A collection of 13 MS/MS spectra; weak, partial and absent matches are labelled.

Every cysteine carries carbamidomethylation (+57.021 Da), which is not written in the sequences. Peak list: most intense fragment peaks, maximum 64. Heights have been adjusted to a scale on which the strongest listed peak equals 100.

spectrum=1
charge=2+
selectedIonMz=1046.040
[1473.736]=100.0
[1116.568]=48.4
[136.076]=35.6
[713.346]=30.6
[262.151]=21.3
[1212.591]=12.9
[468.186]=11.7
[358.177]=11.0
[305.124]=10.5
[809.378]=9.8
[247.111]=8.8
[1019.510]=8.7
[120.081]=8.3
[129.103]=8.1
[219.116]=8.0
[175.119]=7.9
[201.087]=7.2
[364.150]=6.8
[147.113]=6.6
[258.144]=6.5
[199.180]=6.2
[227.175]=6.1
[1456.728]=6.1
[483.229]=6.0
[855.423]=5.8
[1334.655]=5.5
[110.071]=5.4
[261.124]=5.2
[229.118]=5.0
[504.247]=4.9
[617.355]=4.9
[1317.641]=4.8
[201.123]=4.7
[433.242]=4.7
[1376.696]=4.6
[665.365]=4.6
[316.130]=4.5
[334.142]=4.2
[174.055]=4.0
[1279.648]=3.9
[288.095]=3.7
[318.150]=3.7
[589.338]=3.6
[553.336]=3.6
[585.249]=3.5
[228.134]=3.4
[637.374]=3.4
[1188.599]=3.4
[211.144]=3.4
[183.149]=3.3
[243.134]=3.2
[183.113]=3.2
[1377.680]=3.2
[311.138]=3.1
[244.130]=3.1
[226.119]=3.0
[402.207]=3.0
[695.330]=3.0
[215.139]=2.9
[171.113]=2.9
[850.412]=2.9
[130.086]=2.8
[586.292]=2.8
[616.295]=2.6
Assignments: -
Plausible peptides: unassigned

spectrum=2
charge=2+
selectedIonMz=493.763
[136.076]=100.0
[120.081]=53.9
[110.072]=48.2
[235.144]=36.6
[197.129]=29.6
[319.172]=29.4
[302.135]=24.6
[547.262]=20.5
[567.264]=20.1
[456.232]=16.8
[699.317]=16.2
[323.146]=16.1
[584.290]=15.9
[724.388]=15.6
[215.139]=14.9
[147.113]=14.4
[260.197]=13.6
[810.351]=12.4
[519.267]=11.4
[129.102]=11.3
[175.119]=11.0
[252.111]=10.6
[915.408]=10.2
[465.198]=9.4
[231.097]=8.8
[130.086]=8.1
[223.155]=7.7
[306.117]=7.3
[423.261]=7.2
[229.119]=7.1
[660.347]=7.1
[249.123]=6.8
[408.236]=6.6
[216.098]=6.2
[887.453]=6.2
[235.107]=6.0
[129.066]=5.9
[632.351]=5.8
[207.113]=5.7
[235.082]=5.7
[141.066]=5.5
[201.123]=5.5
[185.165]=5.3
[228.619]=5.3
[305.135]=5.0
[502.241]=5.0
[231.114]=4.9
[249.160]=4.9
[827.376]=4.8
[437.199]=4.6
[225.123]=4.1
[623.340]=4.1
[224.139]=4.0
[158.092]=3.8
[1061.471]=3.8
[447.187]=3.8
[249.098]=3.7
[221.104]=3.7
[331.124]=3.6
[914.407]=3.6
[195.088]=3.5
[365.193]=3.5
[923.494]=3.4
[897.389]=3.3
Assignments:
147.11 → y1
260.20 → y2
423.26 → y3
623.34 → y5
724.39 → y6
887.45 → y7
129.10 → y1-H2O
130.09 → y1-NH3
235.14 → a2
302.14 → int(TEA)
465.20 → int(YTEA)
136.08 → imm(Y)
Plausible peptides:
1) VYTEAYLK, probability 0.90
Chemical formula: C47H71N9O14

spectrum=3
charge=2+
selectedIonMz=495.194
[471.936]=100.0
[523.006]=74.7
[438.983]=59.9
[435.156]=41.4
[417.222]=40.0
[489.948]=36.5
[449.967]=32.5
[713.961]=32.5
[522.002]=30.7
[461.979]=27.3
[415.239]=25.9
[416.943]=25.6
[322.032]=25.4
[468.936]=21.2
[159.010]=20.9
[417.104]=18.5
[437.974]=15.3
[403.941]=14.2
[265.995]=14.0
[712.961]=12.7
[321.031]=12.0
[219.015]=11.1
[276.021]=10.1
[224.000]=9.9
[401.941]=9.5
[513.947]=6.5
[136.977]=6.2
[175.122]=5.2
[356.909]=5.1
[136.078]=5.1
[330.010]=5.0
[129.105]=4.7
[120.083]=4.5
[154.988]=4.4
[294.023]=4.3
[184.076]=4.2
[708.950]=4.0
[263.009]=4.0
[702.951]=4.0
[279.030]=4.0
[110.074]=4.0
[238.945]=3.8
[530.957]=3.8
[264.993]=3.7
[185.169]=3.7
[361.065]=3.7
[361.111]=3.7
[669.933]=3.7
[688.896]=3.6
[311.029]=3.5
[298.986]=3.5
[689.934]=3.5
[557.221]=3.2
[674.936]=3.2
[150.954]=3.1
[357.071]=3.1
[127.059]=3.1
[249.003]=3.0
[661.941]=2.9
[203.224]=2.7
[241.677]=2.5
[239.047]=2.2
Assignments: -
Plausible peptides: none found

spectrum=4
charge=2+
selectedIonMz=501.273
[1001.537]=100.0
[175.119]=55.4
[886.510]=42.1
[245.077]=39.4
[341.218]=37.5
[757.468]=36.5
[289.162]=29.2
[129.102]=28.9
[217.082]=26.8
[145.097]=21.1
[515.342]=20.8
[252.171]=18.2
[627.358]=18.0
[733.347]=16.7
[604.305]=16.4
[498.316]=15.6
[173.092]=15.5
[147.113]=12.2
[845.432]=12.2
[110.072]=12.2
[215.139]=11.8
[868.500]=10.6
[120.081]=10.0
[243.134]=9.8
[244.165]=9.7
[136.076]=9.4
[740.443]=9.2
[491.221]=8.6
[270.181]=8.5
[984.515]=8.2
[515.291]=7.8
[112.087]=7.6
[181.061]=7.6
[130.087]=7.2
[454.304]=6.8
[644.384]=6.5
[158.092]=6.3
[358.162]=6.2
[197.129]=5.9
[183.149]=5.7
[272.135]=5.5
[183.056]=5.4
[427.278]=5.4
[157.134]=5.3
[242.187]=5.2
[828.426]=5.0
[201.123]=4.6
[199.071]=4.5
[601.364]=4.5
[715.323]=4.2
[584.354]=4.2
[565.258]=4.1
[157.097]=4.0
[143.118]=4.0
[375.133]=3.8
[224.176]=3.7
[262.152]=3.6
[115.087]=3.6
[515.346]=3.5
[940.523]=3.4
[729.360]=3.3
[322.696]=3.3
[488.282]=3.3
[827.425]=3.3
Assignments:
175.12 → y1
515.34 → y4
644.38 → y5
322.70 → y5 2+
757.47 → y6
886.51 → y7
245.08 → b2
358.16 → b3
827.43 → b7
158.09 → y1-NH3
427.28 → y3-NH3
498.32 → y4-NH3
627.36 → y5-NH3
740.44 → y6-NH3
868.50 → y7-H2O
217.08 → a2
1001.54 → parent
112.09 → imm(R-NH3)
Plausible peptides:
1) DELEALRR, probability 0.90
Chemical formula: C41H72N14O15

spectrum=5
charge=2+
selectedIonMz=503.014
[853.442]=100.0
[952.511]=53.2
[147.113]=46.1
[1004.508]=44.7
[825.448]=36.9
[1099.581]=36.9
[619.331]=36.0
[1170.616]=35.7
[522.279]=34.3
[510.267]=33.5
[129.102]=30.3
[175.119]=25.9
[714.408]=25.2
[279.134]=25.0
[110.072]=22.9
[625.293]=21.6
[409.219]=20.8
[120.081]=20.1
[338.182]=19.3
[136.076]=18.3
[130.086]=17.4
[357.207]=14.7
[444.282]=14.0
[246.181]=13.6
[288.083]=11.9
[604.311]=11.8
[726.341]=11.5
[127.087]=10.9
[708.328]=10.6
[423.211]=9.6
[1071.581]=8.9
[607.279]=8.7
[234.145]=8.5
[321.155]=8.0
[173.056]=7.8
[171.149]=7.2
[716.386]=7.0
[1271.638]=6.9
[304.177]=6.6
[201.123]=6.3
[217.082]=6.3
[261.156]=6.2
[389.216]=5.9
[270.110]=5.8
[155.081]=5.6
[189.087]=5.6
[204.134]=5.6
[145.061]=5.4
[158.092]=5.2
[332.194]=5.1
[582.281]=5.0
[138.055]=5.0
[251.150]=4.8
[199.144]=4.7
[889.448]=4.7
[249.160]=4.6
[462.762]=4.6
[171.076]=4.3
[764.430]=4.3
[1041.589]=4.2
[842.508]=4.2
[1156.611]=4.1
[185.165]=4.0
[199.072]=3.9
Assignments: -
Plausible peptides: unidentified

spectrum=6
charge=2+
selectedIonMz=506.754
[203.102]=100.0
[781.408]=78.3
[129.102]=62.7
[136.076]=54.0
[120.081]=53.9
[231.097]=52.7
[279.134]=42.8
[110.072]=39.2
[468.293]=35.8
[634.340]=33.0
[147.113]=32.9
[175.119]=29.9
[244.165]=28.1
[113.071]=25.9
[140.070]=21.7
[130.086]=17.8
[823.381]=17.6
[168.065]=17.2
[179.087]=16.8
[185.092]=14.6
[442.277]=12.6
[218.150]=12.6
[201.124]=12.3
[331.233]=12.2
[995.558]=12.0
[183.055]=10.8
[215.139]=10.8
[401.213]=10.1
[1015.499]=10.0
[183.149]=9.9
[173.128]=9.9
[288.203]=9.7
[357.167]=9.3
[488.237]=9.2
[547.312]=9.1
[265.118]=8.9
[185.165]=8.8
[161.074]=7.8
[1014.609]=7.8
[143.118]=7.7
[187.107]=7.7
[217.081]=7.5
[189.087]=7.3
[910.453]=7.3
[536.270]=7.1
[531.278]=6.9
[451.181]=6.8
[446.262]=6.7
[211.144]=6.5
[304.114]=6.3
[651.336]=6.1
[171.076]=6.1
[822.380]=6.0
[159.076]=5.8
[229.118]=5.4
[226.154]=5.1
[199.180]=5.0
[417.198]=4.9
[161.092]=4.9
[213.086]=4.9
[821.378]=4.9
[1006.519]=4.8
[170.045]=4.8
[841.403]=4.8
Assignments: -
Plausible peptides: unknown

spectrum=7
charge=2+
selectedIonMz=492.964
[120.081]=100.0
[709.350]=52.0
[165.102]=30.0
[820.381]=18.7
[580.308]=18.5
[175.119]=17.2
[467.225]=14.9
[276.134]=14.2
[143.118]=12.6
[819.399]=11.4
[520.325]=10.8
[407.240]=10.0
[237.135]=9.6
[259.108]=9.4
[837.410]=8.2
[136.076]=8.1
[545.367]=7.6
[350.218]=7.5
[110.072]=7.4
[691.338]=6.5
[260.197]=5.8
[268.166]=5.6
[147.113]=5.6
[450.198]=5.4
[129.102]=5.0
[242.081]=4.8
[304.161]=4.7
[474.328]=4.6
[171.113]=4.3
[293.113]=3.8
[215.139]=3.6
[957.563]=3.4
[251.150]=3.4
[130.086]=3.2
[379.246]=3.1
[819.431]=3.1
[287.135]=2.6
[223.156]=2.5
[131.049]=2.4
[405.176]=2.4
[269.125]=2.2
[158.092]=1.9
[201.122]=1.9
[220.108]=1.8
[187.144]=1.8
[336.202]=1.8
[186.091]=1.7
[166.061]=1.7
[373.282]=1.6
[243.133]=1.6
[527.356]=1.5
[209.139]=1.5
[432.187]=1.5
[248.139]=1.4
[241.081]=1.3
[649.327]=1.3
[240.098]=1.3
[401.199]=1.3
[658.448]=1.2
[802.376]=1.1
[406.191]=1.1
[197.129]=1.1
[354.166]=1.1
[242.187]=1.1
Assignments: -
Plausible peptides: unassigned

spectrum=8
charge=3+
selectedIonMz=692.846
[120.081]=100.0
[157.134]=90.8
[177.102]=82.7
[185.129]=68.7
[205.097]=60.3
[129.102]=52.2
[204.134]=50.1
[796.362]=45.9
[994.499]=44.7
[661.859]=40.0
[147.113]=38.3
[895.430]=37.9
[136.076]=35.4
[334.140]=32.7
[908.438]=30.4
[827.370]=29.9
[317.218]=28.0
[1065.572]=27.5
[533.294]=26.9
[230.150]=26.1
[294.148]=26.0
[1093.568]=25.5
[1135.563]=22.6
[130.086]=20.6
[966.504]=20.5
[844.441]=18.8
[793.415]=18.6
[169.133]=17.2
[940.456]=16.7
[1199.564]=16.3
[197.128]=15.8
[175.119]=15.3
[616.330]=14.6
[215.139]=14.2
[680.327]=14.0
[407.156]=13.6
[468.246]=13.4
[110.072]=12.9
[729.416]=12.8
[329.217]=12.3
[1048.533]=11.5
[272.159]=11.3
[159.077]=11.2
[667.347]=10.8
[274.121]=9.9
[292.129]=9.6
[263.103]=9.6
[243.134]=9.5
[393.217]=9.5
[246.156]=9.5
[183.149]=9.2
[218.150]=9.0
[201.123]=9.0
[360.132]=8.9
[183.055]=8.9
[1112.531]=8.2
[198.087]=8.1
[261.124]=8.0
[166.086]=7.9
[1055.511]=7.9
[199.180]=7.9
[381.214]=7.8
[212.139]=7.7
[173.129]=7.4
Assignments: -
Plausible peptides: none found

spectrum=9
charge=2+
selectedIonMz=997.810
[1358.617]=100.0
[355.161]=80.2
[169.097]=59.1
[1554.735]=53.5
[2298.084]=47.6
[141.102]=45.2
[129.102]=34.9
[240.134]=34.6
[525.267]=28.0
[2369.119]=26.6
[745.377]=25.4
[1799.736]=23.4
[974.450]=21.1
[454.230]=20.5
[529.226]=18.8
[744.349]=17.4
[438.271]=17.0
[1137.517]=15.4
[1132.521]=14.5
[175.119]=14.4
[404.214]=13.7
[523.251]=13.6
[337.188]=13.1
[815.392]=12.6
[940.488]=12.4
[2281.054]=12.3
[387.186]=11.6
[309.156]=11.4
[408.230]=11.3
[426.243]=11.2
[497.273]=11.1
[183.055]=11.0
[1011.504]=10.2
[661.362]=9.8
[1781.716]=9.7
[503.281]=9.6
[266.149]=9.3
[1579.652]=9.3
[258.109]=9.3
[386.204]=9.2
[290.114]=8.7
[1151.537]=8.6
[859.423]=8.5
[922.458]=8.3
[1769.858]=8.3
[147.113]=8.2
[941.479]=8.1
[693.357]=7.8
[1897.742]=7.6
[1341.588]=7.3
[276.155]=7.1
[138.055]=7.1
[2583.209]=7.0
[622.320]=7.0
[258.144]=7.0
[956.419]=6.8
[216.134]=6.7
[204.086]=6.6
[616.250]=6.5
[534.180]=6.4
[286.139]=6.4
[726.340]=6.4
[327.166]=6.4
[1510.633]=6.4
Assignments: -
Plausible peptides: no reliable match

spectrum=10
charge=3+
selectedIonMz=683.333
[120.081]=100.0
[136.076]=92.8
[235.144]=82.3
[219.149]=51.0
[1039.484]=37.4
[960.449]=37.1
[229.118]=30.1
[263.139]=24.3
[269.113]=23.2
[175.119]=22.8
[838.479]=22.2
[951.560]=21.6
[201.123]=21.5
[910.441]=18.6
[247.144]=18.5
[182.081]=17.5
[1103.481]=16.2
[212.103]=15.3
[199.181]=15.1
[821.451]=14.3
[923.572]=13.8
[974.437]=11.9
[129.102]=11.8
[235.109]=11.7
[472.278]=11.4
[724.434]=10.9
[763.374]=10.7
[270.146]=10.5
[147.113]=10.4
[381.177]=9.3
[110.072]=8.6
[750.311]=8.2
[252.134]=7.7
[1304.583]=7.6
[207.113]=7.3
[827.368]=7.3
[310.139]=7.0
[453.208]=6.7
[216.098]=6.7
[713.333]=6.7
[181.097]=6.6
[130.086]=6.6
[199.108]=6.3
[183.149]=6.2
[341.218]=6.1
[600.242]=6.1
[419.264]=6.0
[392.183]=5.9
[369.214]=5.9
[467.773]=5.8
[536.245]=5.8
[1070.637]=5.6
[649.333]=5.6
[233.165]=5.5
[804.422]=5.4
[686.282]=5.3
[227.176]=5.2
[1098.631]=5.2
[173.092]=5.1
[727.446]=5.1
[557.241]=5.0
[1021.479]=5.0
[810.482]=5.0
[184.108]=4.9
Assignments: -
Plausible peptides: unknown

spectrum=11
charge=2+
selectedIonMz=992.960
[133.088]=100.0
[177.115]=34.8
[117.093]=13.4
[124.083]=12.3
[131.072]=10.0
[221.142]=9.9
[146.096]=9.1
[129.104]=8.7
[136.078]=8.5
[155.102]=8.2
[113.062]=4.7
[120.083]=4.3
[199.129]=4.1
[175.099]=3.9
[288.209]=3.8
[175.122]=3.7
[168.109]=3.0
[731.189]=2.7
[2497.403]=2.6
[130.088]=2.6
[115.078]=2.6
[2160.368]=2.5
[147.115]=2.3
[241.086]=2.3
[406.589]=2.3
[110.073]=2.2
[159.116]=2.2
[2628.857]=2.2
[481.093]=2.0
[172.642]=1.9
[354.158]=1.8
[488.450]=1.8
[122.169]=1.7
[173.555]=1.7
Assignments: -
Plausible peptides: no reliable match

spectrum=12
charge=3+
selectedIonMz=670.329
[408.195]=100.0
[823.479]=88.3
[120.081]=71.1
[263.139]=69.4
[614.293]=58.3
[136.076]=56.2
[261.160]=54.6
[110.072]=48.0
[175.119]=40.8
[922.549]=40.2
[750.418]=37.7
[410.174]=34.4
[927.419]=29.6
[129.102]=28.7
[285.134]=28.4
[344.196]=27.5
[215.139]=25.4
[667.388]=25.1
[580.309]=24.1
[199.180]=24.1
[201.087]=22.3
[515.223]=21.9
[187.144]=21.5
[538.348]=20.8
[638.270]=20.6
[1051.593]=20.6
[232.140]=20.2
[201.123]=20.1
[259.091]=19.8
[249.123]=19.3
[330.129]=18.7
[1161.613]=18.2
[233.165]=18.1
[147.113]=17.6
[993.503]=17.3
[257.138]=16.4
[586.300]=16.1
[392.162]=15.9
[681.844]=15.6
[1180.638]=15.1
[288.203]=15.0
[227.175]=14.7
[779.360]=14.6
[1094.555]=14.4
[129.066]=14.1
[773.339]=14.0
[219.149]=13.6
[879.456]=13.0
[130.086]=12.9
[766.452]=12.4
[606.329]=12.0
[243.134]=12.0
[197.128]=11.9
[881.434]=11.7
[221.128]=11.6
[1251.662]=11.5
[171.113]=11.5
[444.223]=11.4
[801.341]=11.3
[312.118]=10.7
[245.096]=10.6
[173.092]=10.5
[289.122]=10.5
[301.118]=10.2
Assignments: -
Plausible peptides: unidentified

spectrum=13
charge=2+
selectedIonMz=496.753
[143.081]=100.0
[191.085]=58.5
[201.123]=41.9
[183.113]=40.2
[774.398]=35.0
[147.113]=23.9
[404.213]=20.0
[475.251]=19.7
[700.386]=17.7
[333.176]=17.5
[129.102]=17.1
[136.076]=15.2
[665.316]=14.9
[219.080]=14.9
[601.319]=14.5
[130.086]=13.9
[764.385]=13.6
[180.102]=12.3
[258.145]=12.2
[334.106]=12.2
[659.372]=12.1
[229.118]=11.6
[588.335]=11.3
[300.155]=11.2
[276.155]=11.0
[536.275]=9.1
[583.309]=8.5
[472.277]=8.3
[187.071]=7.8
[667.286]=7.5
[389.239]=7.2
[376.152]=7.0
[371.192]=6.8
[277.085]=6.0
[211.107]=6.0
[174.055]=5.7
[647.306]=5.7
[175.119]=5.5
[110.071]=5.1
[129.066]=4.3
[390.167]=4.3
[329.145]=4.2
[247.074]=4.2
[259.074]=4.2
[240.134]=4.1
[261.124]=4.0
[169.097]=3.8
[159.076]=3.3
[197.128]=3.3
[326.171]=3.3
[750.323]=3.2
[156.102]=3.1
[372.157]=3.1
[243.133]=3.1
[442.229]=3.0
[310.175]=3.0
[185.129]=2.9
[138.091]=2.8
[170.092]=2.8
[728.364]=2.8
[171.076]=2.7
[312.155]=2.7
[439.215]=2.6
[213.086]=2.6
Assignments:
147.11 → y1
276.16 → y2
389.24 → y3
536.28 → y4
665.32 → y5
764.39 → y6
229.12 → b2
129.10 → y1-H2O
130.09 → y1-NH3
258.15 → y2-H2O
472.28 → y4-CH4SO
601.32 → y5-CH4SO
647.31 → y5-H2O
700.39 → y6-CH4SO
211.11 → b2-H2O
310.18 → b3-H2O
439.22 → b4-H2O
201.12 → a2
372.16 → int(EM(ox)L-H2O)
376.15 → int(VEM(ox))
390.17 → int(EM(ox)L)
Plausible peptides:
1) EVVEM(ox)LEK, probability 0.95
Chemical formula: C42H73N9O16S

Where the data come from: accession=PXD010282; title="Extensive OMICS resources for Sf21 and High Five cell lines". The study's record names Spodoptera frugiperda and Trichoplusia ni. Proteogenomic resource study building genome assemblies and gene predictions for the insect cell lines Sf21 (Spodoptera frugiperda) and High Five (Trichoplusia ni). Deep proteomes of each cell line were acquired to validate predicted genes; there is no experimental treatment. Proteolysis: trypsin. Multiply charged fragments may be listed at their singly charged m/z, since the data were charge-deconvoluted.